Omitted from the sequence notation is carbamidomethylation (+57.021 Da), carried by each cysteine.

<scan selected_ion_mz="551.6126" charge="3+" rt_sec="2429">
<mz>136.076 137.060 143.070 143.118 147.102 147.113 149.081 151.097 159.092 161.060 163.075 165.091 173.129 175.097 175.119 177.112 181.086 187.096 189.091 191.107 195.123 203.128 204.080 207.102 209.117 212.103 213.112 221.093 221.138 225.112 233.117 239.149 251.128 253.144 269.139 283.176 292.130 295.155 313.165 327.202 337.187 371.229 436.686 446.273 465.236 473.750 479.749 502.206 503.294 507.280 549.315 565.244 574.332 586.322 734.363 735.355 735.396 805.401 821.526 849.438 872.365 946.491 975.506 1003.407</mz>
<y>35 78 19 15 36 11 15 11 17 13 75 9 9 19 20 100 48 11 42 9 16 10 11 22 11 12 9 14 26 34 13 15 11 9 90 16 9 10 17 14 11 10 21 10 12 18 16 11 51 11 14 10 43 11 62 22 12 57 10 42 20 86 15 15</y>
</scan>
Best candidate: YGAAMALGIACAGTGLR, 99%
PTMs: only the fixed ones | Formula: C70H117N21O21S2 | Calculated monoisotopic mass: 1651.8174 Da | Intensity explained: 22% | Bonds covered: 11 of 16 | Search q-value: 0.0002 | From protein: 26S proteasome non-ATPase regulatory subunit 1 (Rpn2, Q9V3P6) | Protein positions: 665-681
Fragment ions:
136.08  imm. Y
175.12  y1
221.09  b2
292.13  b3
446.27  y4
503.29  y5
565.24  b6
574.33  y6
734.36  y7
735.36  b8
805.40  y8
975.51  y10

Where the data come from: In terms of species, the sample is from Drosophila melanogaster. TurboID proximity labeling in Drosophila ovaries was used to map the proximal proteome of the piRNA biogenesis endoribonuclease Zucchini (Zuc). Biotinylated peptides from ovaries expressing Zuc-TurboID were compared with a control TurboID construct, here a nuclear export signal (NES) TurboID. Sample details: material: ovary; extract: streptavidin-enriched biotinylated peptides. The digesting enzyme was trypsin. MS/MS on Orbitrap Eclipse, fragmentation by HCD.